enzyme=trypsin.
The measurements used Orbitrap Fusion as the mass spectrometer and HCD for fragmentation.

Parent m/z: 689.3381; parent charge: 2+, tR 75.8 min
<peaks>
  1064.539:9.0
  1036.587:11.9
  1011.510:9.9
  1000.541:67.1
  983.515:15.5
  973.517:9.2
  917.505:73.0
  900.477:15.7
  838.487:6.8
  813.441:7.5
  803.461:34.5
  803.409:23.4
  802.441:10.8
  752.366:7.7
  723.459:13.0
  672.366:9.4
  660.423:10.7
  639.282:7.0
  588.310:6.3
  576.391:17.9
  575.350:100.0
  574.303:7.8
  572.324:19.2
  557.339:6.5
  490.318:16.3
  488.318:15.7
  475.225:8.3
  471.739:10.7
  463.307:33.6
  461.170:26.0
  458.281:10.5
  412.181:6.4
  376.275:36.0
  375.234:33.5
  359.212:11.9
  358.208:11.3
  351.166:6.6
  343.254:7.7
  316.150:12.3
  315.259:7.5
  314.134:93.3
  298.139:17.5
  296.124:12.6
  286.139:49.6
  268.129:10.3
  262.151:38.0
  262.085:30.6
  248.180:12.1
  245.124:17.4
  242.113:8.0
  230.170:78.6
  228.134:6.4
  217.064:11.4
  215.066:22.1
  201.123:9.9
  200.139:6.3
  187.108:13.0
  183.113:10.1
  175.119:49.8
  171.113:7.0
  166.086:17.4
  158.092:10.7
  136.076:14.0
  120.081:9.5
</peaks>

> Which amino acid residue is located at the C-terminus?
Arginine, symbol R.

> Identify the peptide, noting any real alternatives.
- (ac)-GDVM(ox)NIDSIISR - almost certain

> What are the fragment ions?
158.092 = y1-NH3, 175.119 = y1, 183.113 = SI-H2O internal, 200.139 = NI-CO internal, 201.123 = SI internal, 215.066 = b2, 228.134 = NI internal, 245.124 = y2-NH3, 262.085 = M(ox)N internal, 262.151 = y2, 286.139 = a3, 296.124 = b3-H2O, 298.139 = IDS-H2O internal, 314.134 = b3, 316.150 = IDS internal, 358.208 = y3-NH3, 375.234 = y3, 461.170 = b4, 488.318 = y4, 557.339 = y5-H2O, 575.350 = y5, 672.366 = y6-H2O, 803.461 = y7, 900.477 = y8-NH3, 917.505 = y8, 1000.541 = y9-CH4SO, 1064.539 = y9

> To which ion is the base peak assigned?
m/z 575.350 is identified as y5, representing the last 5 residues (SIISR), charge 1+.

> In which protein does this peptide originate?
Serine/threonine-protein phosphatase alpha-2 isoform (Pp1-87B, P12982), residues 2 to 13.

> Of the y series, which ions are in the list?
y1, y2, y3, y4, y5, y7, y8 and y9.

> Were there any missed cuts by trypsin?
No, none.